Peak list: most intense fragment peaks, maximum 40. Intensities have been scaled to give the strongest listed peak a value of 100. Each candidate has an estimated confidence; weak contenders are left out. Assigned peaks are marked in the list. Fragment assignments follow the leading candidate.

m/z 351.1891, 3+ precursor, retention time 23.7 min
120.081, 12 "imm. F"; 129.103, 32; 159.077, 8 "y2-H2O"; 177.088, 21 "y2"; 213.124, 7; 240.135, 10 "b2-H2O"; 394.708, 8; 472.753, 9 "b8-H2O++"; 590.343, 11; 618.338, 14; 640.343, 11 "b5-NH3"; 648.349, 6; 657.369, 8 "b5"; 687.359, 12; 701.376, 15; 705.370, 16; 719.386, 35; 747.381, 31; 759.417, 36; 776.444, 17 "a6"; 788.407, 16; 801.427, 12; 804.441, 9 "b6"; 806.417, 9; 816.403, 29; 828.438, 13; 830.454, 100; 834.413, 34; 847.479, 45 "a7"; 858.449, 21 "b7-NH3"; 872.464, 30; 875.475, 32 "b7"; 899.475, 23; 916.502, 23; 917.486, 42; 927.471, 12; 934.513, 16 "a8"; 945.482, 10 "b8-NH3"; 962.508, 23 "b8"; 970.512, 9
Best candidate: KEKDRFASA, 99%
Molecular formula: C45H74N14O15 | Explained intensity: 31% | Backbone bonds with an ion: 4 of 8 | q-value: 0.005 | Species: Homo sapiens | Neutral mass: 1050.545 Da

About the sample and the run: organism=Homo sapiens. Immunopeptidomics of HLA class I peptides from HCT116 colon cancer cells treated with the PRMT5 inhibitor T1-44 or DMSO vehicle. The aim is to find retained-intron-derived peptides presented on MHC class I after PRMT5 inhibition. Recorded for this sample: strain: HCT116; material: colon cancer cells. These are peptides measured without any protease digest. The measurements were made on Orbitrap Fusion Lumos.